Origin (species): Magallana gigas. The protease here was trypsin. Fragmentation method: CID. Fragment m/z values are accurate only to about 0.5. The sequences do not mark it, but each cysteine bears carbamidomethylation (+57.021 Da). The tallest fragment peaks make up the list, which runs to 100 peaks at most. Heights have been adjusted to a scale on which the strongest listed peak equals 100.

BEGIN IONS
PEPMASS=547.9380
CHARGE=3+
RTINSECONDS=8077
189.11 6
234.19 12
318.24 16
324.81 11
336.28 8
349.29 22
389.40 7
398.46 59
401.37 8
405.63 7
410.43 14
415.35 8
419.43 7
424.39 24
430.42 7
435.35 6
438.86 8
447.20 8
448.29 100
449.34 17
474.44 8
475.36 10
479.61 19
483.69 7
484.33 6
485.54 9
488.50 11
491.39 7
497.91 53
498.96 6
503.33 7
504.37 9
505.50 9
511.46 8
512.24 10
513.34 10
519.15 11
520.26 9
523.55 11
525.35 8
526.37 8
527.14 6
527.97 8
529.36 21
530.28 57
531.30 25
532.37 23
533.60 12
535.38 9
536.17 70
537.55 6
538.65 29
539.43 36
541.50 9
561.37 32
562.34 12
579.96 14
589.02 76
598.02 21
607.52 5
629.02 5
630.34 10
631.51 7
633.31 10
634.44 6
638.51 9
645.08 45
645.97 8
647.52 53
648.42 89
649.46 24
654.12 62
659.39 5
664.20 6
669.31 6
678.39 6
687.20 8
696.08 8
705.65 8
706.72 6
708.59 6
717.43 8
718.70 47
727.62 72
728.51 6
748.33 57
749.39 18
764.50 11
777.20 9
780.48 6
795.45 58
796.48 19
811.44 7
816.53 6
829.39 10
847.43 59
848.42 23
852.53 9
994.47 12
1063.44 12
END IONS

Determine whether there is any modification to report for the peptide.
No modification to report.

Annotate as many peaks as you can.
234.19	y2 +SK
349.29	y3 +D
448.29	y4 +V
561.37	y5 +L
648.42	y6 +S
324.81	y6(2+)
795.45	y7 +F
398.46	y7(2+)
505.50	y9(2+) +DV
654.12	y12(2+) +PEA
727.62	y13(2+) +F
189.11	b2 +ST
336.28	b3 +F
633.31	b6 +PEA
847.43	b8 +DV
424.39	b8(2+)
994.47	b9 +F
497.91	b9(2+)
541.50	b10(2+) +S
598.02	b11(2+) +L
647.52	b12(2+) +V
630.34	y6-H2O
318.24	b3-H2O
829.39	b8-H2O
589.02	b11-H2O(2+)
638.51	b12-H2O(2+)
696.08	b13-H2O(2+)
748.33	b7 or b14(2+)
449.34	y4 isotope
649.46	y6 isotope
796.48	y7 isotope
848.42	b8 isotope

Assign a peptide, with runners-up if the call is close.
STFPEADVFSLVDSK
Assignment confidence: 0.99

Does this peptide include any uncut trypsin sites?
Count: 0.